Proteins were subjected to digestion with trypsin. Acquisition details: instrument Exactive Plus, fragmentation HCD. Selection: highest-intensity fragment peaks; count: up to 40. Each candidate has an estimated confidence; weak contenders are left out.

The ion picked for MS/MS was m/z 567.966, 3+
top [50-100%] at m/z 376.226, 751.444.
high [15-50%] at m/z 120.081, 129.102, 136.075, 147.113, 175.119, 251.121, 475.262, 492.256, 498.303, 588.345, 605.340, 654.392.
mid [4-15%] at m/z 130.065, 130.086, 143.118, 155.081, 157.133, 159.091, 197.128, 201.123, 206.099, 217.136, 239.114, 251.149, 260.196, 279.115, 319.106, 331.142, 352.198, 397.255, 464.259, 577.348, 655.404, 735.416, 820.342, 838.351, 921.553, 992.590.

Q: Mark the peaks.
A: 120.08 [immonium F] | 129.10 [y1-H2O] | 130.09 [y1-NH3] | 147.11 [y1] | 155.08 [internal PG] | 201.12 [internal VT] | 239.11 [internal TH] | 251.12 [a2] | 251.15 [internal HI] | 260.20 [y2] | 279.12 [b2] | 319.11 [internal TC[+57.0215]G] | 331.14 [internal C[+57.0215]GI] | 352.20 [internal THI] | 376.23 [y7++] | 397.26 [y3] | 475.26 [y14+++] | 492.26 [internal PGVTH] | 498.30 [y4] | 605.34 [internal PGVTHI] | 654.39 [y6] | 751.44 [y7] | 820.34 [b8-H2O] | 838.35 [b8] | 921.55 [y9] | 992.59 [y10]

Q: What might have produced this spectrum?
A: MFTC[+57.0215]GIAGLPGVTHIK [very strong, 99%]